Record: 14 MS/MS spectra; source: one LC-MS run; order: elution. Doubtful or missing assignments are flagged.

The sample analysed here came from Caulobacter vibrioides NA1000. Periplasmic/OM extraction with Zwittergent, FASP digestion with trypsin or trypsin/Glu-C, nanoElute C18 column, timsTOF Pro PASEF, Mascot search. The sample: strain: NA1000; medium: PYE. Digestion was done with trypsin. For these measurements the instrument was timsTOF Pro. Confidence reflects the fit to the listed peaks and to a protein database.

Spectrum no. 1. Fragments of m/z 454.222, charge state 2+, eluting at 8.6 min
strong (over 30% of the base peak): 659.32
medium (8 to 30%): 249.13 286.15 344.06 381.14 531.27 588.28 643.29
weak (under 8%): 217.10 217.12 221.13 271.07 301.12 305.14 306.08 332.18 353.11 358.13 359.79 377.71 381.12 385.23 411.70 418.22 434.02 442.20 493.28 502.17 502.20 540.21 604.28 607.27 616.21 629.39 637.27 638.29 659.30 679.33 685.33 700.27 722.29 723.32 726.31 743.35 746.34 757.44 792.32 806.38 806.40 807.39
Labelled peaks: 531.27: y4 | 588.28: y5 +G | 659.32: y6 +A | 806.38: y7 +F | 249.13: b2 +TF | 286.15: y2-17 | 221.13: a2
Best match: TFAGNNQR [highly likely]
PTMs: none
Calculated mass: 906.4308 Da
Termini: one end was not made by the enzyme

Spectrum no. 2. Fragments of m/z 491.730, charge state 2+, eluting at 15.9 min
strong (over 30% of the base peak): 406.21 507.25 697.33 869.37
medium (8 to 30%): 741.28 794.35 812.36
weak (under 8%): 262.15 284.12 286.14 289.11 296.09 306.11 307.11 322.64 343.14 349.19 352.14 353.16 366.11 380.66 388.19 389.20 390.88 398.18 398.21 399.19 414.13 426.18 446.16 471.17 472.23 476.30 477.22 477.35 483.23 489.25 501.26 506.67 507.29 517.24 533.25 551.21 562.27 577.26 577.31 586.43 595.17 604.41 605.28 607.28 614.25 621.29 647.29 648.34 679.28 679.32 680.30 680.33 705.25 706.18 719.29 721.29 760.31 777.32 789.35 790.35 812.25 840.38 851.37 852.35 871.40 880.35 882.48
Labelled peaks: 262.15: y2 +SR | 349.19: y3 +S | 406.21: y4 +G | 507.25: y5 +T | 697.33: y6 +W[+3.9949] | 812.36: y7 +D | 869.37: y8 +G | 286.14: b3 +LGD | 577.26: b5 +W[+3.9949]T | 388.19: y4-18 | 489.25: y5-18 | 679.32: y6-18 | 680.30: y6-17 | 794.35: y7-18 | 851.37: y8-18 | 852.35: y8-17 | 426.18: y8-18^2+ | 790.35: b8-18 | 483.23: p-17^2+ | 306.11: internal DW[+3.9949]
Best match: LGDW[+3.9949]TGSSR [highly likely]
PTMs: oxidation to kynurenine on W4
Calculated mass: 981.4516 Da

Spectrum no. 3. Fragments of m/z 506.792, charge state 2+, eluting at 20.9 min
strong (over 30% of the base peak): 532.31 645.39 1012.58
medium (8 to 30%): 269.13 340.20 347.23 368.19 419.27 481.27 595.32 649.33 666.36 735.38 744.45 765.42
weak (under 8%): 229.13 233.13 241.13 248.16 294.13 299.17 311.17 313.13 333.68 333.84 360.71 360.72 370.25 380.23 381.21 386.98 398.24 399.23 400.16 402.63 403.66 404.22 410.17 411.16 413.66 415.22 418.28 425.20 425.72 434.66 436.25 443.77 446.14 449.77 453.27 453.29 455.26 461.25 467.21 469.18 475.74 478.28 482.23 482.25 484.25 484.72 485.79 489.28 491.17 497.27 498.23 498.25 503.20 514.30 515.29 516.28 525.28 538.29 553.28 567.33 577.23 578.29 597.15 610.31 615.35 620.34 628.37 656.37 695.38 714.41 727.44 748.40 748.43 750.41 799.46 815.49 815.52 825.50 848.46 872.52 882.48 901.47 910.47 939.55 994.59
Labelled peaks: 248.16: y2 +TK | 347.23: y3 +V | 532.31: y5 +NA | 645.39: y6 +I | 744.45: y7 +V | 815.49: y8 +A | 872.52: y9 +G | 478.28: y10^2+ +T[-18.0106] | 368.19: b5 | 481.27: b6 +I | 595.32: b7 +N | 666.36: b8 +A | 765.42: b9 +V | 514.30: y5-18 | 628.37: y6-17 | 727.44: y7-17 | 578.29: b7-17 | 649.33: b8-17 | 748.40: b9-17 | 848.46: b10-18 | 1012.58: p | 299.17: internal INA | 311.17: internal T[-18.0106]GAV
Best match: GT[-18.0106]GAVINAVTK [highly likely]
PTMs: dehydration on T2
Calculated mass: 1011.5713 Da

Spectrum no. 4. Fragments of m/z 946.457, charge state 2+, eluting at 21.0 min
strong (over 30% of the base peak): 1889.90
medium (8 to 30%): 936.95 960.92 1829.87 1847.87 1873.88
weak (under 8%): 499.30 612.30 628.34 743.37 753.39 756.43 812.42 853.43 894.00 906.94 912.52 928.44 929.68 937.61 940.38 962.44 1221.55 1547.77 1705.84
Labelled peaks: 499.30: y4 | 628.34: y5 +E | 756.43: y6 +K | 912.52: y8 +GV | 1547.77: y15 | 1705.84: y17 +SA | 853.43: y17^2+ | 612.30: b7
Best match: GESAPAVATGDGVKEPLNR, carrying an aluminium ion in place of three protons (+23.958 Da) at an undetermined site [about even]

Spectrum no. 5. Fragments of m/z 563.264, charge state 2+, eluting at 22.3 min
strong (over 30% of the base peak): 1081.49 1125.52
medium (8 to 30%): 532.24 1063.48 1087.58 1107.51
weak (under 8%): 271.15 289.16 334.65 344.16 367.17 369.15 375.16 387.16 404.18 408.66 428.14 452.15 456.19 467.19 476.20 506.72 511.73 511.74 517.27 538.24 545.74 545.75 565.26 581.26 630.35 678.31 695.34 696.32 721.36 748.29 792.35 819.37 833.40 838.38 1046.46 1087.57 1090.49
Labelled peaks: 289.16: y2 +NR | 404.18: y3 +D | 517.27: y4 +I | 630.35: y5 +L | 456.19: y7^2+ +QD[+37.9469] | 506.72: y8^2+ +T | 271.15: y2-18 | 387.16: y3-17
Best match: LTQDLIDNR with a calcium ion in place of two protons (+37.947 Da) (unlocalised) [about even]

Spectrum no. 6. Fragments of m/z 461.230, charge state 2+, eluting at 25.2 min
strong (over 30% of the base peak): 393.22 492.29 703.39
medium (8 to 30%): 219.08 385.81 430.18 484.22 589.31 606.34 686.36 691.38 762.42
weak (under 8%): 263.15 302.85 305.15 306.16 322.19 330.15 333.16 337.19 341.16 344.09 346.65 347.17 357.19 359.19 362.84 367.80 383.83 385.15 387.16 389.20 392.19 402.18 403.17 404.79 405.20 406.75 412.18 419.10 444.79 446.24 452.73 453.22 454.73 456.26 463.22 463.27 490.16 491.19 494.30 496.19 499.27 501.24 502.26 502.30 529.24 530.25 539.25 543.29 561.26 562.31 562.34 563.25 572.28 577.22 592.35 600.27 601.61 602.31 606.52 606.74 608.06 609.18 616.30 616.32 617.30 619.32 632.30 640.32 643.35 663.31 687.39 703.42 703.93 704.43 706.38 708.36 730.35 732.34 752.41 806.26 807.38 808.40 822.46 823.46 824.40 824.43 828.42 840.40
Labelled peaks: 322.19: y2 +FR | 393.22: y3 +A | 492.29: y4 +V | 606.34: y5 +N | 430.18: b3 +WEN | 529.24: b4 +V | 600.27: b5 +A | 589.31: y5-17 | 359.19: y6-18^2+ | 402.18: a3 | 501.24: a4 | 572.28: a5
Best match: WENVAFR [more likely than not]

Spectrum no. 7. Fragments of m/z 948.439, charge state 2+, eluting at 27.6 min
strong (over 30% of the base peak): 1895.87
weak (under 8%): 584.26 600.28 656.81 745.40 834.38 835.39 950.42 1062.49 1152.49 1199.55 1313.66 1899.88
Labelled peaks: 745.40: y6 | 1062.49: y9 +SDD | 1199.55: y10 +H | 600.28: y10^2+ | 656.81: y11^2+ +I | 584.26: b6 | 834.38: b8 +IH | 1895.87: p
Best match: N[-17.0265]GAC[+57.0215]VVIHSDDPIMTQR [less likely]

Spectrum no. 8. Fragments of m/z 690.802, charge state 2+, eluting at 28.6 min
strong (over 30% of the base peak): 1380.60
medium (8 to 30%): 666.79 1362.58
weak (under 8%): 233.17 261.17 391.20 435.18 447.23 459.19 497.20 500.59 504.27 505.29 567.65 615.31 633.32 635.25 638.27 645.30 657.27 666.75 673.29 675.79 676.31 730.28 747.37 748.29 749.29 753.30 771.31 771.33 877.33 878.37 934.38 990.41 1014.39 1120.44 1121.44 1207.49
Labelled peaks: 391.20: y3 +SER | 504.27: y4 +I | 657.27: y5 +E[+23.9581] | 771.31: y6 +N | 934.38: y7 +Y | 1120.44: y9 +AD | 447.23: b4 | 877.33: b7 +YNE[+23.9581] | 990.41: b8 +I | 459.19: y7-17^2+ | 233.17: a2 | 1380.60: p
Best match: FIADYNEISER and an aluminium ion in place of three protons (+23.958 Da), position not fixed by the fragments [about even]

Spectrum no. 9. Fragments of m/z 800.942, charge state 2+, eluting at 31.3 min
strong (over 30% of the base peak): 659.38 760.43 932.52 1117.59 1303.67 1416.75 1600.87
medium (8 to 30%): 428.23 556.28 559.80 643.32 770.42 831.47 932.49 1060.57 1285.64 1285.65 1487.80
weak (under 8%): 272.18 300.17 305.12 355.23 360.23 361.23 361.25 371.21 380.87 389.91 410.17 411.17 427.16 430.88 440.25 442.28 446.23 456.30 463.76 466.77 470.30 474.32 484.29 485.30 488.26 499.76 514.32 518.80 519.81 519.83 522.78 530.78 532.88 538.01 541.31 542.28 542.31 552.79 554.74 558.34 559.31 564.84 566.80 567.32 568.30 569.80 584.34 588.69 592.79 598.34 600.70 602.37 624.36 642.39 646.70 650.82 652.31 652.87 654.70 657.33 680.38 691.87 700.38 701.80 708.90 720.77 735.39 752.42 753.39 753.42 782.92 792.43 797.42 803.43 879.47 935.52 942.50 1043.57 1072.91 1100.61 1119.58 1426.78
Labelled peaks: 360.23: y2 +K[+57.0215]R | 602.37: y4 +EL | 659.38: y5 +G | 760.43: y6 +T | 831.47: y7 +A | 932.52: y8 +T | 1060.57: y9 +Q | 530.78: y9^2+ | 1117.59: y10 +G | 559.31: y10^2+ | 1303.67: y11 +W | 1416.75: y12 +I | 1487.80: y13 +A | 484.29: b4 | 541.31: b5 +G | 770.42: b7 +QT | 942.50: b9 +AT | 1426.78: b13 | 456.30: y3-17 | 1043.57: y9-17 | 1285.65: y11-18 | 700.38: y12-17^2+ | 735.39: y13-18^2+ | 752.42: b7-18 | 753.39: b7-17 | 792.43: p-17^2+ | 1600.87: p | 300.17: internal IW | 371.21: internal AIW | 428.23: internal AIWG
Best match: LAIWGQTATGELK[+57.0215]R [more likely than not]

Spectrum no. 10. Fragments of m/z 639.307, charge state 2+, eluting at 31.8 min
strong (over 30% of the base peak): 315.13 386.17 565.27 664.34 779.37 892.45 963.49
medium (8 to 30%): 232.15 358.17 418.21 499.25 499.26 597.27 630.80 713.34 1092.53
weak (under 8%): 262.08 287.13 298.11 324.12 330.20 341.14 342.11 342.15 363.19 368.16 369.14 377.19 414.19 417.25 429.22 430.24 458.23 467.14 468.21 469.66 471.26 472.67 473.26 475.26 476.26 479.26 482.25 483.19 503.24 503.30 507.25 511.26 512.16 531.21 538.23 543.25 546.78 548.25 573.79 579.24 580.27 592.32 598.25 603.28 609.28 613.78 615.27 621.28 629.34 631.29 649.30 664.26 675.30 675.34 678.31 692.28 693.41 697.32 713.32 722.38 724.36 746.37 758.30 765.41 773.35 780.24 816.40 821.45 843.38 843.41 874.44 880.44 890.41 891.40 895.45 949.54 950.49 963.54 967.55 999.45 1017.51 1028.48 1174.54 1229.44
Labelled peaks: 418.21: y4 | 565.27: y5 +F | 664.34: y6 +V | 779.37: y7 +D | 892.45: y8 +I | 963.49: y9 +A | 482.25: y9^2+ | 1092.53: y10 +E | 546.78: y10^2+ | 315.13: b3 +NAE | 386.17: b4 +A | 499.25: b5 +I | 713.34: b7 +DV | 548.25: y5-17 | 874.44: y8-18 | 298.11: b3-17 | 368.16: b4-18 | 369.14: b4-17 | 843.38: b8-17 | 1028.48: b10-18 | 287.13: a3 | 358.17: a4 | 630.80: p-17^2+
Best match: NAEAIDVFGEGR [almost certain]
PTMs: none
Calculated mass: 1276.6048 Da
Termini: one end was not made by the enzyme

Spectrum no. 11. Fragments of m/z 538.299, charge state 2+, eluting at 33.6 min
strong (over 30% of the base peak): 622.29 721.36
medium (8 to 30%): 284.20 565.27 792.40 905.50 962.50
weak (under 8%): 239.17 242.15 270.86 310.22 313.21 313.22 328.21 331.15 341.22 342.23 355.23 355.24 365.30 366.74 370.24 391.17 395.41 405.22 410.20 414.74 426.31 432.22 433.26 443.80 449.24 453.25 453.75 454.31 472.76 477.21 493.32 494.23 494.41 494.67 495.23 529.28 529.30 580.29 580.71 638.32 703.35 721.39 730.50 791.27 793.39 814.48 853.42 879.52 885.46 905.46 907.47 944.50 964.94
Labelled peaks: 494.23: y3 +EW[+3.9949]R | 565.27: y4 +A | 622.29: y5 +G | 721.36: y6 +V | 792.40: y7 +A | 453.25: y8^2+ +L | 962.50: y9 +G | 284.20: b3 +IGL | 355.23: b4 +A | 454.31: b5 +V | 477.21: y3-17 | 703.35: y6-18 | 944.50: y9-18 | 472.76: y9-18^2+ | 493.32: b6-18 | 529.30: p-18^2+ | 341.22: internal GLAV | 453.75: y8^2+ isotope
Best match: IGLAVGAEW[+3.9949]R [highly likely]
PTMs: oxidation to kynurenine on W9
Calculated mass: 1074.5822 Da

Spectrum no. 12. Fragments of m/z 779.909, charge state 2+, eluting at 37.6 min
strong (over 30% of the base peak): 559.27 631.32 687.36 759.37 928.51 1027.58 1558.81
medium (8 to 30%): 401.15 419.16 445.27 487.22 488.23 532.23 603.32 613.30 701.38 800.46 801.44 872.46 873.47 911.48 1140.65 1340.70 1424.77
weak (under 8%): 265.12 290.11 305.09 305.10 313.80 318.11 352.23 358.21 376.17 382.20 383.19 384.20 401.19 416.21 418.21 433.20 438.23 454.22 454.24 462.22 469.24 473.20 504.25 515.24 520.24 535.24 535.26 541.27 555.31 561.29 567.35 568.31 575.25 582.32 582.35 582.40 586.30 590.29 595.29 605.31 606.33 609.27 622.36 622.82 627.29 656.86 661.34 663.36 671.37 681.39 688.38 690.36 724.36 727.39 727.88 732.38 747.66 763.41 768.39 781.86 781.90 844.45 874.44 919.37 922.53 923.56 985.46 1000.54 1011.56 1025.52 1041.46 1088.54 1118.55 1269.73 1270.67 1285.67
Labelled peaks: 462.22: y5 | 559.27: y6 +P | 687.36: y7 +K | 800.46: y8 +I | 928.51: y9 +Q | 1027.58: y10 +V | 1140.65: y11 +L | 1269.73: y12 +E | 290.11: b3 +TGM | 419.16: b4 +E | 631.32: b6 +LV | 759.37: b7 +Q | 872.46: b8 +I | 1000.54: b9 +K | 1340.70: b13 | 727.39: b14^2+ +I | 541.27: y6-18 | 911.48: y9-17 | 401.15: b4-18 | 613.30: b6-18 | 603.32: a6 | 844.45: a8 | 1558.81: p | 318.11: internal GME | 873.47: b8 isotope
Best match: TGMELVQIKPGEGIS [almost certain]
PTMs: none
Calculated mass: 1557.8072 Da
Termini: one end was not made by the enzyme

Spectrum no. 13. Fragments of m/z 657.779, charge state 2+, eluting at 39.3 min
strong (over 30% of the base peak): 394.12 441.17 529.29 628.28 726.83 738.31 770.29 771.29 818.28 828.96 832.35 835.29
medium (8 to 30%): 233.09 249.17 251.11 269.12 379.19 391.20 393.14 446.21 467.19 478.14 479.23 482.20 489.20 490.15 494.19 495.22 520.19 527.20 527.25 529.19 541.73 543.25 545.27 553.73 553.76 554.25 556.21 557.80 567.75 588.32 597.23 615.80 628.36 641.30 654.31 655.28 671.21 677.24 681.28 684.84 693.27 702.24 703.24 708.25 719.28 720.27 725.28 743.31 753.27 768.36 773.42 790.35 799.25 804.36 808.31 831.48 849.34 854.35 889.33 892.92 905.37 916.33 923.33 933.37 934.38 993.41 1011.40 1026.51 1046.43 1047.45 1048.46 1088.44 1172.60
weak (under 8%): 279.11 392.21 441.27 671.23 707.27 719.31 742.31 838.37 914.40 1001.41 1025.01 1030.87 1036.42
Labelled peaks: 269.12: y2 +SY | 545.27: y4 +YL | 770.29: b6 | 933.37: b7 +Y | 1046.43: b8 +L | 251.11: y2-18 | 527.25: y4-18 | 641.30: y5-18 | 804.36: y6-18 | 753.27: b6-17 | 916.33: b7-17
Best match: VDYDYNYLSY [less likely]

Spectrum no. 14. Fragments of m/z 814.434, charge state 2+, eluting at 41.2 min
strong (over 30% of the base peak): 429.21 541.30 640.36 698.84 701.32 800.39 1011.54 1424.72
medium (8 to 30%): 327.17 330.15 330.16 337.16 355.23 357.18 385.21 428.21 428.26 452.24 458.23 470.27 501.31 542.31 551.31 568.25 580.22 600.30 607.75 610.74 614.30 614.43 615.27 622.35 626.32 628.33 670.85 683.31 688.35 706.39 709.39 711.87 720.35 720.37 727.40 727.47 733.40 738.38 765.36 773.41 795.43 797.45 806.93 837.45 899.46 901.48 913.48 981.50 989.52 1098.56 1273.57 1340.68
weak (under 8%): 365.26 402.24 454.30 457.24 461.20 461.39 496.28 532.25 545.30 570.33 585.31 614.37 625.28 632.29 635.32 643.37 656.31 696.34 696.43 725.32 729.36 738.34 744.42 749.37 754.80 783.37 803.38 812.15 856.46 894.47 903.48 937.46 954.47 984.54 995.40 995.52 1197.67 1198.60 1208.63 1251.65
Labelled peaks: 402.24: y4 | 773.41: y8 | 901.48: y9 +Q | 357.18: b4 | 428.21: b5 +A | 541.30: b6 +L | 640.36: b7 +V | 727.40: b8 +S | 1011.54: b11 +QGV | 1098.56: b12 +S | 1340.68: b14 +QN | 385.21: y4-17 | 600.30: y6-17 | 622.35: b7-18 | 709.39: b8-18 | 837.45: b9-18 | 894.47: b10-18 | 1208.63: b13-18 | 429.21: internal VSQN
Best match: AVADALVSQGVSQNVLG [almost certain]
PTMs: none
Calculated mass: 1626.8577 Da
Termini: one end was not made by the enzyme